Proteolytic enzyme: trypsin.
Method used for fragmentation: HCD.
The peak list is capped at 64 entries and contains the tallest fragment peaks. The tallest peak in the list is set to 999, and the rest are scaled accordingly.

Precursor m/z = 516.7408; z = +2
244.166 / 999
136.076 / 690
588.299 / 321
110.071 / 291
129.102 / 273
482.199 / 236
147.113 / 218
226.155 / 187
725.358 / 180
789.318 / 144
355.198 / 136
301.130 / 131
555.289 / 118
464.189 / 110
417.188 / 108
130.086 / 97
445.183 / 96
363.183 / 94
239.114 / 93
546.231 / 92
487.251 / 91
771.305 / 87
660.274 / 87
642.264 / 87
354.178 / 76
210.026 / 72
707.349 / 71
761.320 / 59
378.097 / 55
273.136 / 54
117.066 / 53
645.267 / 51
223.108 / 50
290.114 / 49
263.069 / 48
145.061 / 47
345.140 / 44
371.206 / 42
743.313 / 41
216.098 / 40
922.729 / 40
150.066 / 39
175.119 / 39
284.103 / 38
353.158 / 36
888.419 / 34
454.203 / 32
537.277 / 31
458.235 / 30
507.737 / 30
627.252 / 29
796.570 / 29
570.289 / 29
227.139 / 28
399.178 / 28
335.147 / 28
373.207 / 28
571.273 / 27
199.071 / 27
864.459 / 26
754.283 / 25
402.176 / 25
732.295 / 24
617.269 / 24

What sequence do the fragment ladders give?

Taking the precursor at m/z 516.7408 with its charge of 2+, we get a neutral mass of 1031.467 Da.

y ladder (C-terminus first), start = water + proton (19.018):
y1 147.113: +128.095 = K
y2 244.166: +97.053 = P
y3 373.207: +129.041 = E
y4 487.251: +114.044 = N
y5 588.299: +101.048 = T
y6 725.358: +137.059 = H
y7 888.419: +163.061 = Y
Delta mass, final y ion to intact peptide (MH+): 144.06 = possibly G + S (order not shown)

Starting from a proton (1.007), the b series reads from the N-terminus:
b2 145.061: +144.054 = possibly G + S (order not shown)
b4 445.183: +300.122 = possibly H + Y, or N + W (order not shown)
b5 546.231: +101.048 = T
b6 660.274: +114.043 = N
b7 789.318: +129.044 = E
How far from the last b ion to MH+ minus water? 225.15 = possibly K + P (order not shown)

Result: [144.054]YHTNEPK, incomplete where a mass is shown.

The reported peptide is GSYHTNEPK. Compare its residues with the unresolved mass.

Gap 144.054 -> GS (144.053)
Its calculated mass is 1031.467 Da, and the precursor gives 1031.467.

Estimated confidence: 99%
Assignments:
244.166	y2
136.076	immonium Y
588.299	y5
110.071	immonium H
129.102	y1-H2O
482.199	int(HTNE)
147.113	y1
226.155	y2-H2O
725.358	y6
789.318	b7
355.198	y3-H2O
301.130	int(YH)
417.188	a4
130.086	y1-NH3
445.183	b4
363.183	y6^2+
239.114	int(HT)
546.231	b5
487.251	y4
771.305	b7-H2O
660.274	b6
642.264	b6-H2O
354.178	y6-H2O^2+
707.349	y6-H2O
761.320	a7
273.136	int(YH-CO)
117.066	a2
290.114	b3-H2O
145.061	b2
345.140	int(TNE)
216.098	int(TN)
353.158	int(HTN)
888.419	y7
507.737	precursor-H2O^2+
570.289	y5-H2O
227.139	y2-NH3
335.147	int(HTN-H2O)
373.207	y3
571.273	y5-NH3
402.176	int(YHT)